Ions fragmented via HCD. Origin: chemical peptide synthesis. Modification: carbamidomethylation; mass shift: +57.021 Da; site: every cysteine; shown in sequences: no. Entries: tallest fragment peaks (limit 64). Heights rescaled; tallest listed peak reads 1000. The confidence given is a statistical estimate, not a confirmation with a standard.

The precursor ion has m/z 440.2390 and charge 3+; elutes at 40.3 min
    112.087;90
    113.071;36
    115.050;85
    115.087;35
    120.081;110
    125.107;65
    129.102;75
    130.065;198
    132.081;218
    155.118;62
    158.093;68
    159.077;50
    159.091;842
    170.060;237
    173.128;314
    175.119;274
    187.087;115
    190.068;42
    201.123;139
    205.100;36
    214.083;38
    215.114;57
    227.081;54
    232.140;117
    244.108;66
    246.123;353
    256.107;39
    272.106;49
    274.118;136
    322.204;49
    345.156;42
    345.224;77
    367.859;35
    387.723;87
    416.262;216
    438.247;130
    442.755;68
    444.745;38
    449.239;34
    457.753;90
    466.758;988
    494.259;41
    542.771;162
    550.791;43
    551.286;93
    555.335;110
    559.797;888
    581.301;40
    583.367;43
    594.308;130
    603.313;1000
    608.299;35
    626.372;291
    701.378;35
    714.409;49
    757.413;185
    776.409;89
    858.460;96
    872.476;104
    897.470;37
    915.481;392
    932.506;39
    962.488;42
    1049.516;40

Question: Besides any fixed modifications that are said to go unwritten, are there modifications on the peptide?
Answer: No, none.

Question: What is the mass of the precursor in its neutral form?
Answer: It is 1317.695 Da, since (m/z − 1.00728) × 3 gives that value.

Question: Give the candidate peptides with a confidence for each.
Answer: LSWGTMARALGR
Est. probability: 0.99

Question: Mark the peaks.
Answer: y1 = 175.119, y2 = 232.140, y3 = 345.224, y4 = 416.262, y6++ = 322.204, y7++ = 387.723, y8++ = 438.247, y9 = 932.506, y9++ = 466.758, y10++ = 559.797, y11++ = 603.313, b2 = 201.123, y1-NH3 = 158.093, y2-NH3 = 215.114, y5-NH3 = 555.335, y6-NH3 = 626.372, y7-NH3 = 757.413, y8-NH3 = 858.460, y9-NH3 = 915.481, y9-H2O++ = 457.753, y10-H2O++ = 550.791, y10-NH3++ = 551.286, y11-H2O++ = 594.308, a2 = 173.128, internal GT = 159.077, internal WG = 244.108, internal SW-CO = 246.123, internal SW-H2O = 256.107, internal SW = 274.118, internal WGT = 345.156, immonium R-NH3 = 112.087, immonium W = 159.091